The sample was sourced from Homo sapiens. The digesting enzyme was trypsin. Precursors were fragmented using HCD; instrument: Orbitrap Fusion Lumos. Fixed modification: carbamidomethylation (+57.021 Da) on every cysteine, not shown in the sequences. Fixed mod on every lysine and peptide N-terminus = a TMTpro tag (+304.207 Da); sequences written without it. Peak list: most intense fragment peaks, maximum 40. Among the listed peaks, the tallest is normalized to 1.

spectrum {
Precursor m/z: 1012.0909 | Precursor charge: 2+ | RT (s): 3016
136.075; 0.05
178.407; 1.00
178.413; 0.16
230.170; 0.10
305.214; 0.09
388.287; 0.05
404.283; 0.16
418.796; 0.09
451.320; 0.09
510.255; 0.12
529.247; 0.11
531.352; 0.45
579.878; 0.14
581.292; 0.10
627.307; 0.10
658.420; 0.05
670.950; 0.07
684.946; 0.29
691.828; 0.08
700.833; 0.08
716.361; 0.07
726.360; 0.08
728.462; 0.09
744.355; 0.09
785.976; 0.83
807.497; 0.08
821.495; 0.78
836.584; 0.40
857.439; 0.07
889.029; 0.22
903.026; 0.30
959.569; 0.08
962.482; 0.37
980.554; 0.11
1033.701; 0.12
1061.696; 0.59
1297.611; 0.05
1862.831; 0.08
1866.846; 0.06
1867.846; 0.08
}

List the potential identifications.
VKPQPPLSDAYLS
Certainty: 99%
Also possible: none

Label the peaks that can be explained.
immonium Y	136.075
tag ion	305.214
b1	404.283
PPLSD internal	510.255
PPLSDA internal	581.292
KPQ internal	658.420
b7²⁺	684.946
b8²⁺	728.462
b9²⁺	785.976
b10²⁺	821.495
b2	836.584
b11²⁺	903.026
b12²⁺	959.569
y9	962.482
a4	1033.701
b4	1061.696

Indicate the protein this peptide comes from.
Large proline-rich protein BAG6 (BAG6, P46379), residues 1032 to 1044.

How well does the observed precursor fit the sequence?
The expected m/z is 1012.0896, making the error +1.3 ppm.